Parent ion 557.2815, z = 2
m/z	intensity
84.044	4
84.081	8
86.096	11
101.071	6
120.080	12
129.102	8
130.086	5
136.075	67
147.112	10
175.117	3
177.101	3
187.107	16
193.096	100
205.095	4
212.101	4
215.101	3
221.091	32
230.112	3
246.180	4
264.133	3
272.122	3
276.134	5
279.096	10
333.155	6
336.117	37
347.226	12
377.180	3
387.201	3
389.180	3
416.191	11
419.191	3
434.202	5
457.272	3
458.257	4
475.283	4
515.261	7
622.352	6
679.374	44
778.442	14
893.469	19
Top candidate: GYDVGFQTVK - high, 99%
Mods: none
Elemental formula: C51H76N12O16
Calculated mass: 1112.5502 Da
Intensity explained: 92%
Precursor neutral mass: 1112.548 Da
What each peak is:
Q-NH3 immonium: 84.044
K-NH3 immonium: 84.081
Q immonium: 101.071
F immonium: 120.080
y1-H2O: 129.102
y1-NH3: 130.086
Y immonium: 136.075
y1: 147.112
GF-CO internal: 177.101
DV-CO internal: 187.107
a2: 193.096
GF internal: 205.095
QT-H2O internal: 212.101
DV internal: 215.101
b2: 221.091
QT internal: 230.112
y2: 246.180
DVG internal: 272.122
FQ internal: 276.134
YD internal: 279.096
GFQ internal: 333.155
b3: 336.117
y3: 347.226
FQT internal: 377.180
DVGF internal: 419.191
GFQT internal: 434.202
y4-H2O: 457.272
y4-NH3: 458.257
y4: 475.283
y5: 622.352
y6: 679.374
y7: 778.442
y8: 893.469

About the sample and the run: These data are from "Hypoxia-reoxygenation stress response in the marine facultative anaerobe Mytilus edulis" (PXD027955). The sample originates from Mytilus edulis. The sample: material: digestive gland mitochondria; extract: phosphoprotein enrichment; treatment: normoxic control. The digesting enzyme was trypsin. The instrument used was Q Exactive.